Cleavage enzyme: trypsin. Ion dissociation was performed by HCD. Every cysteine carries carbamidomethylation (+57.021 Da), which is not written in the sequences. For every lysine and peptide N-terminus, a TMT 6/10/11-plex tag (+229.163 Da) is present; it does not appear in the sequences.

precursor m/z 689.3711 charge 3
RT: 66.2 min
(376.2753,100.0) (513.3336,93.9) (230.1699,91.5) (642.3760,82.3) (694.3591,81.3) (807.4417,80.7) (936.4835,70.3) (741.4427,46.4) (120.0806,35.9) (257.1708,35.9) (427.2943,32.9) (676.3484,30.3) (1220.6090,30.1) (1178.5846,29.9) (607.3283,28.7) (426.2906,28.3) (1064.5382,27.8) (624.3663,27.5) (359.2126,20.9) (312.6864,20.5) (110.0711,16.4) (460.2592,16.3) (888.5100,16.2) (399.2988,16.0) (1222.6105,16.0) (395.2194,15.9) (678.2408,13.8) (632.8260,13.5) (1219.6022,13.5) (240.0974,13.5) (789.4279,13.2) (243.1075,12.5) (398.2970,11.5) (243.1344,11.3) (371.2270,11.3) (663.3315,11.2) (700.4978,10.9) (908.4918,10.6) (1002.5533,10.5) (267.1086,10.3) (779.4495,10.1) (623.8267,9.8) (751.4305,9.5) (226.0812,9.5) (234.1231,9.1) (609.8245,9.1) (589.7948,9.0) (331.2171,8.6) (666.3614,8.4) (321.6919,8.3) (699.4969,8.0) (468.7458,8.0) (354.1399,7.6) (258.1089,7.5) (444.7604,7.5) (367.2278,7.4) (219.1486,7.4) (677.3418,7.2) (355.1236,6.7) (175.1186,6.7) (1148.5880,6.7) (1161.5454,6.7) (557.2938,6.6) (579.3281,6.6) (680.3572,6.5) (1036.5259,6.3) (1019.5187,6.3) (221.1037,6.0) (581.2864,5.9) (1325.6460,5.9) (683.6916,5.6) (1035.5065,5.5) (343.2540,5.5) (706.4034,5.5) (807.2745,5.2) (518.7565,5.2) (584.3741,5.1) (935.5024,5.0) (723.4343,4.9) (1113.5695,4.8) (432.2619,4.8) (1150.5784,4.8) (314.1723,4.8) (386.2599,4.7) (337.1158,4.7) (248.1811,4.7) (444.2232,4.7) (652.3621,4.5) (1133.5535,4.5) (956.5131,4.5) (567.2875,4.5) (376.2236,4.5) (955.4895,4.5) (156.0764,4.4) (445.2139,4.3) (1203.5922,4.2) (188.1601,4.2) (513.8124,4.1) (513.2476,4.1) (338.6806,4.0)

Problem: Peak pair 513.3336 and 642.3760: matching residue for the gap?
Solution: Peak-to-peak difference 129.0424; matches glutamate (E), residue mass 129.0426.

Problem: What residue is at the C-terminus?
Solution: Residue: lysine (K).

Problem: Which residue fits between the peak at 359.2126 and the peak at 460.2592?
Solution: Here the gap is 101.0466, a match for threonine (T) with its residue mass of 101.0477.

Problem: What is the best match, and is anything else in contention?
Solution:
- ETFSLEQNFVEHK [very strong]

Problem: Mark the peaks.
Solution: 376.28 (y1), 513.33 (y2), 257.17 (y2(2+)), 642.38 (y3), 321.69 (y3(2+)), 741.44 (y4), 371.23 (y4(2+)), 888.51 (y5), 444.76 (y5(2+)), 1002.55 (y6), 359.21 (b1), 460.26 (b2), 607.33 (b3), 694.36 (b4), 807.44 (b5), 936.48 (b6), 1064.54 (b7), 1178.58 (b8), 1325.65 (b9), 624.37 (y3-H2O), 312.69 (y3-H2O(2+)), 723.43 (y4-H2O), 557.29 (y7-NH3(2+)), 676.35 (b4-H2O), 789.43 (b5-H2O), 331.22 (a1), 432.26 (a2), 579.33 (a3), 666.36 (a4), 779.45 (a5), 908.49 (a6), 683.69 (p-NH3(3+)), 240.10 (int. EQ-H2O), 243.11 (int. QN), 243.13 (int. LE), 258.11 (int. EQ), 267.11 (int. EH), 513.25 (int. FVEH), 110.07 (Imm-H), 120.08 (Imm-F), 230.17 (tag ion)

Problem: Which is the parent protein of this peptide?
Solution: Zinc finger protein 260 (Znf260, Q62513, Mus musculus), residues 30 to 42.

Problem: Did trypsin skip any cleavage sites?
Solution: No.

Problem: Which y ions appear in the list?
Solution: y1, y2, y3, y4, y5 and y6.